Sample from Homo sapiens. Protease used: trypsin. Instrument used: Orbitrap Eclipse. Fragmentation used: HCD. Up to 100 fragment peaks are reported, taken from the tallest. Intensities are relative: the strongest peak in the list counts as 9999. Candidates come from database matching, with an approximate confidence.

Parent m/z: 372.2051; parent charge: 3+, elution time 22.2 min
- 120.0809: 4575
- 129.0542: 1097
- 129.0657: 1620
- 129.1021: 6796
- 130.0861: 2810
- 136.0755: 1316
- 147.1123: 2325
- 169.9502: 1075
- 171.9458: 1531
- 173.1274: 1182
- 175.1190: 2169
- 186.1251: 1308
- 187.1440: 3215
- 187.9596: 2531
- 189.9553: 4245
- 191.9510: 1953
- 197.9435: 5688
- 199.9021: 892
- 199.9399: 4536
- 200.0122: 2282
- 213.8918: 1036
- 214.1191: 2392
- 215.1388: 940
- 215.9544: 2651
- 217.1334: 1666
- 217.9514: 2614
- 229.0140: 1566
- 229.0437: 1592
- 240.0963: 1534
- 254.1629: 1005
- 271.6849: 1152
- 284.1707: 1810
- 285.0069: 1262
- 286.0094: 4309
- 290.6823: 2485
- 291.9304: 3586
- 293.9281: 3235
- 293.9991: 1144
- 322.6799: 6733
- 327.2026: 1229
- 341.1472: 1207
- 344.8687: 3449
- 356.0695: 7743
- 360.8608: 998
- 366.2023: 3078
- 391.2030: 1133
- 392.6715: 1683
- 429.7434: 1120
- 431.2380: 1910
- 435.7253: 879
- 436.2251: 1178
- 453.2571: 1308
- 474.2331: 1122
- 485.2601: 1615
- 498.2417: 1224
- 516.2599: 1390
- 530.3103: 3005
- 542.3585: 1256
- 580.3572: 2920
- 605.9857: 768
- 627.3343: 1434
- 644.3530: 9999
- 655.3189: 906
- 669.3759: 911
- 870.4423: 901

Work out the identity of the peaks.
{"147.11": "y1 +K", "391.20": "y3 +PM[Oxidation]", "644.35": "y5 +PR", "322.68": "y5++", "429.74": "y7++ +TL", "129.10": "y1-H2O", "130.09": "y1-NH3", "327.20": "y3-CH4SO", "580.36": "y5-CH4SO", "290.68": "y5-CH4SO++", "485.26": "y8-NH3++", "240.10": "b2-NH3", "341.15": "b3-NH3", "366.20": "p-H2O+++"}

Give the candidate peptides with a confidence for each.
QQTLPRPM[Oxidation]K (good, 95%)